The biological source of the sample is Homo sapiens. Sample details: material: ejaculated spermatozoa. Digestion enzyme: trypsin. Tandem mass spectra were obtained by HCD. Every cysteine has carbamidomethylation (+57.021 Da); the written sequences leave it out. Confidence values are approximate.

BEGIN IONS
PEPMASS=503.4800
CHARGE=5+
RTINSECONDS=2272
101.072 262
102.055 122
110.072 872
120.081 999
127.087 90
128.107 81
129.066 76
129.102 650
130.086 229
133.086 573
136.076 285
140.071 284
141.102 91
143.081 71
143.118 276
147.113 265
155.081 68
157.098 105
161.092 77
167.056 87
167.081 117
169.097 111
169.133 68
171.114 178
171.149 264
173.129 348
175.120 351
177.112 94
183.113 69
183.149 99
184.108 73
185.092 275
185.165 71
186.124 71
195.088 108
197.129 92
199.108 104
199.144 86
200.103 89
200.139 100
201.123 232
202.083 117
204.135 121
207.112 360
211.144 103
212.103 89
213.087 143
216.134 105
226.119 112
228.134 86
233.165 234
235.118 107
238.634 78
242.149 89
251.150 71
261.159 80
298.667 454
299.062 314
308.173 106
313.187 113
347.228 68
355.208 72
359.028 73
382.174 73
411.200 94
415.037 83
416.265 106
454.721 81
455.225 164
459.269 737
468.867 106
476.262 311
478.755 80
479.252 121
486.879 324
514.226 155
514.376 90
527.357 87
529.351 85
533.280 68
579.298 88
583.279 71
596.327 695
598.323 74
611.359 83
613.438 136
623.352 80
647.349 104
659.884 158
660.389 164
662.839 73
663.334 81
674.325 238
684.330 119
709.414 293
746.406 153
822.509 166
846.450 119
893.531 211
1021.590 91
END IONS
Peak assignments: y1 +R 175.120 | y4 +GLN 459.269 | y5 +H 596.327 | y5++ 298.667 | y6 +I 709.414 | y6++ 355.208 | y8 +AL 893.531 | y9 +Q 1021.590 | y11++ +SI 611.359 | y12++ +P 659.884 | y17+++ 623.352 | b14++ 746.406 | y5-NH3 579.298 | b2-H2O 212.103 | b2-NH3 213.087 | b5-H2O 514.226 | b7-H2O 684.330 | b8-H2O++ 411.200 | a1 101.072 | internal LGH 308.173 | internal KPS 313.187 | immonium H 110.072 | y12++ 13C 660.389
Potential peptides:
1. QTTSNLGHLNKPSIQALIHGLNR as its M+1 isotope (0.80)
2. QTTSNLGHLN(+0.98)KPSIQALIHGLNR (0.10)
Organism: Homo sapiens